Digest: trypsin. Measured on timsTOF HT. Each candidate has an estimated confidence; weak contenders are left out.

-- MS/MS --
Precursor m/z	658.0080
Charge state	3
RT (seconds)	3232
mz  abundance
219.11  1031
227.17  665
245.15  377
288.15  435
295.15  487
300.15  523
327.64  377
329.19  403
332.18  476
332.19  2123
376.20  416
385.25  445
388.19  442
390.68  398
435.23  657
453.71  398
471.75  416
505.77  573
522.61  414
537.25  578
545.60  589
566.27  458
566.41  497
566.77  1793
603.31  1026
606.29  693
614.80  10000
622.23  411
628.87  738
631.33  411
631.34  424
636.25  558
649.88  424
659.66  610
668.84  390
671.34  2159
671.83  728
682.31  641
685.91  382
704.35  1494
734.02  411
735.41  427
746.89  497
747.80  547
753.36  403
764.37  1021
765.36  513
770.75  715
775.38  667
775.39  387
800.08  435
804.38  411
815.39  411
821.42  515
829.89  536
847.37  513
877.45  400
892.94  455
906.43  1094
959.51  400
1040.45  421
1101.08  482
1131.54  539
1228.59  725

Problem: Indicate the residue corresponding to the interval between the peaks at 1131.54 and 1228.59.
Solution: Gap: 97.05 | Match: proline (P) | Residue mass: 97.05

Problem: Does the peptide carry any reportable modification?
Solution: Negative.

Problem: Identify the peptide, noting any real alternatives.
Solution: AFLIADLPPQMAYSAAHR 99%

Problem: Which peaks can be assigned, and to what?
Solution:
b2	219.11
y2-NH3	295.15
IAD internal	300.15
b3	332.19
y7 2+	388.19
y8 2+	453.71
y10 2+	566.27
y11-NH3 2+	606.29
y11 2+	614.80
b6	631.34
y12 2+	671.34
y6	704.35
y14 2+	764.37
y7	775.38
y16 2+	877.45
y8	906.43
y10	1131.54
y11	1228.59

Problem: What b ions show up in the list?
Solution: b2, b3 and b6.